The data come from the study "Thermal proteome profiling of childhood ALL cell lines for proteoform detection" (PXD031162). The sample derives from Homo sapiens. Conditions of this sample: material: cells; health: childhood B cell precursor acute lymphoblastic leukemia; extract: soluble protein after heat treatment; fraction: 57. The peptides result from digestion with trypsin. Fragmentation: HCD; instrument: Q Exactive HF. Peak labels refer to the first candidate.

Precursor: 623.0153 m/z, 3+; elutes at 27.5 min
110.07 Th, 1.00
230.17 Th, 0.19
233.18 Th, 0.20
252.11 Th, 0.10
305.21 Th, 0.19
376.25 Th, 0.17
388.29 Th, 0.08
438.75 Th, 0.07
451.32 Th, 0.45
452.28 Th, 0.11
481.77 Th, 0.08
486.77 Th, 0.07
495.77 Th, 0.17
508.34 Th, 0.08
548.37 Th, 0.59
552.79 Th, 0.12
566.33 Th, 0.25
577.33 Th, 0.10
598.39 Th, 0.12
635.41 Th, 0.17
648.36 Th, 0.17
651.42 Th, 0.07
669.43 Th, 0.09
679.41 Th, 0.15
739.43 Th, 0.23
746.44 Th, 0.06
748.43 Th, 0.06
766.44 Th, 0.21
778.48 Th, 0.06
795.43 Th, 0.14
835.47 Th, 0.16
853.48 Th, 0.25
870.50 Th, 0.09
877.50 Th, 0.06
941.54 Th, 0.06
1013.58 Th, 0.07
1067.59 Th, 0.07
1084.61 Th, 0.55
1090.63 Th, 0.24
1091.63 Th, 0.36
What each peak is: {"y1 +K(tmtpro)": 451.32, "y2 +P": 548.37, "y3 +S": 635.41, "y5 +NQ": 877.50, "b1 +(tmtpro)-F": 452.28, "b2 +N": 566.33, "b3 +I": 679.41, "b4 +S": 766.44, "b5 +S": 853.48, "b6^2 +H": 495.77, "b7^2 +N": 552.79, "y4-17": 746.44, "b4-18": 748.43, "b5-18": 835.47, "b6-18^2": 486.77, "a3": 651.42, "internal HN": 252.11, "imm(H)": 110.07, "tag ion": 305.21}
Suggested sequence: (tmtpro)-FNISSHNQSPK(tmtpro)
Chance of being right: 99%
Modifications: a TMTpro tag on the N-terminus and a TMTpro tag on K11
Molecular formula: C70[13C]14H133N19[15N]4O24
Share of listed intensity explained: 57%
From protein: Anaphase-promoting complex subunit 1 (ANAPC1, Q9H1A4)
Species: Homo sapiens
Measured neutral mass: 1866.024 Da